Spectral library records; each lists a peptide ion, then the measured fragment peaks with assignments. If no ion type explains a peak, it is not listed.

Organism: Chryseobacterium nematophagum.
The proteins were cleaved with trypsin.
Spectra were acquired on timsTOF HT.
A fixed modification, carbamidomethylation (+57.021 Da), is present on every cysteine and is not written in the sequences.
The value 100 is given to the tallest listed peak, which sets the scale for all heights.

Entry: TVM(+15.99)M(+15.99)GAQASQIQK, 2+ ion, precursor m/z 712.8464
348.157 8 b3
603.349 15 y5
612.793 38 y11^2
674.376 9 y6
704.339 12 parent-17^2
751.313 7 b7
802.444 28 y7
873.479 14 y8
930.500 8 y9
1077.540 12 y10
1224.588 10 y11
1424.683 100 parent
Match confidence: confident